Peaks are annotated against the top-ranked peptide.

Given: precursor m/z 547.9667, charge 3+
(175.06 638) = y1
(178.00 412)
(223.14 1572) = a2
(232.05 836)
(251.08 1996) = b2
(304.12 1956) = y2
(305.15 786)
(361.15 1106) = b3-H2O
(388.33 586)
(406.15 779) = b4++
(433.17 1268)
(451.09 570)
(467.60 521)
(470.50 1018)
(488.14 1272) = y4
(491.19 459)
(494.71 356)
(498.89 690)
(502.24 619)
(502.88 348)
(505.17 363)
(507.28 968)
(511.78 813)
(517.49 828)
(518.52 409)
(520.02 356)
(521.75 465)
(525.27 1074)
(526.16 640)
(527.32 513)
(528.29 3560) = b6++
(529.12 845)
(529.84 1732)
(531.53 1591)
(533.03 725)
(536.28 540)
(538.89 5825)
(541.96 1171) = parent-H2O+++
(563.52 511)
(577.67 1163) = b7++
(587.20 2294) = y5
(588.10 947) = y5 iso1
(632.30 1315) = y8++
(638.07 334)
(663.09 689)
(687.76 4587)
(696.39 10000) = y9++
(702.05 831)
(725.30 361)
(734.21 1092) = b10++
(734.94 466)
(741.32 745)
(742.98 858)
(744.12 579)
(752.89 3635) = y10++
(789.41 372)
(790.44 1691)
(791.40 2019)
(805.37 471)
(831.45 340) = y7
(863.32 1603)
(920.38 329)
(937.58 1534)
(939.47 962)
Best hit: HIQK[TMTpro]EDVPSER (confidence 0.99)
Elemental formula: C64[13C]7H117N19[15N]2O23; Monoisotopic mass: 1640.8807 Da; Precursor mass error: -1.5 ppm; Share of listed intensity explained: 44%; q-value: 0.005; From protein: Alpha-S1-casein (CSN1S1, P02662); Organism: Bos taurus; Neutral mass: 1640.878 Da; Order not shown by the fragments: E5-D6, P8-S9

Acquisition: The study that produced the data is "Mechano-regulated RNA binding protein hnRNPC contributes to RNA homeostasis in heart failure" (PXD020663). Sample species: Homo sapiens. FASP tryptic digestion, TMTpro 16-plex or TMT 10-plex labelling, basic reversed-phase prefractionation into 10 concatenated fractions, nanoLC on C18 Orbitrap Fusion Lumos, data-dependent SPS-MS3 reporter quantitation. The peptides result from digestion with trypsin. Fragmentation was carried out by CID, with Orbitrap Fusion Lumos as the instrument. Fragment masses are of low resolution, good to about 0.5 m/z.